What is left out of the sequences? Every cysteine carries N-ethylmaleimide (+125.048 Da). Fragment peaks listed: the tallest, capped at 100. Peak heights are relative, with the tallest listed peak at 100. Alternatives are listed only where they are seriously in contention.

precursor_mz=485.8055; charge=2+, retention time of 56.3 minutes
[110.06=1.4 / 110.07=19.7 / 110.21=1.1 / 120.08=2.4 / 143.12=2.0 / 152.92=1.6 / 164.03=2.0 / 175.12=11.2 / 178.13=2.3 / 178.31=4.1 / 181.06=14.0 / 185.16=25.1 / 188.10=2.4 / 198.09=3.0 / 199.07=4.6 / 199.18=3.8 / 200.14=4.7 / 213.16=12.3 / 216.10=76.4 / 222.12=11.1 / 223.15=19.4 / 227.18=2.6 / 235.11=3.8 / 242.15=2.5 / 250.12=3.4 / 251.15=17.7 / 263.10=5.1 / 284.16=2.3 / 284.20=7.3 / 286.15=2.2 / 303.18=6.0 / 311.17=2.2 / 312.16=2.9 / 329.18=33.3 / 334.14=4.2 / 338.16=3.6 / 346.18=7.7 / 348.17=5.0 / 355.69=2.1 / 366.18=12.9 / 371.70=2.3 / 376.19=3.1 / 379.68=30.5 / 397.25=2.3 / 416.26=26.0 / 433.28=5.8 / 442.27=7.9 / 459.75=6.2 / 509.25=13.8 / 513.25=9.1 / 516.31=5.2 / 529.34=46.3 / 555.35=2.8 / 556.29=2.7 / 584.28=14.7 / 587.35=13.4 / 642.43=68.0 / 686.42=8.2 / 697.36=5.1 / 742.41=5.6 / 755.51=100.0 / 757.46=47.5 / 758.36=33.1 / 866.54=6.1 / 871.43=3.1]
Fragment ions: 755.51 y6; 216.10 b2; 642.43 y5; 529.34 y4; 329.18 b3; 416.26 y3; 175.12 y1; 442.27 b4; 866.54 y7-NH3; 303.18 y2; 199.07 b2-NH3; 199.18 int. LL-CO; 198.09 b2-H2O; 312.16 b3-NH3; 555.35 b5; 227.18 int. LL; 242.15 int. QL; 188.10 a2; 311.17 b3-H2O; 286.15 y2-NH3
Putative IDs:
1) SQLLILQR, almost certain, 99%
Mods: none | Molecular formula: C43H79N13O12 | Monoisotopic mass: 969.5971 Da | Observed mass: 969.596 Da | Residues whose order the peaks leave open: S1-Q2

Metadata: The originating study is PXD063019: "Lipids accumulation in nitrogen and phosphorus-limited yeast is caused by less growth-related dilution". Species listed for the study: Yarrowia lipolytica and Rhodotorula toruloides. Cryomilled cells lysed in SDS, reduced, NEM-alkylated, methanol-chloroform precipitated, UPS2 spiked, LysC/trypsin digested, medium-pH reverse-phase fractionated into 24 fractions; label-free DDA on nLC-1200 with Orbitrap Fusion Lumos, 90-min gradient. Digestion was done with trypsin. Fragment ions were generated by HCD.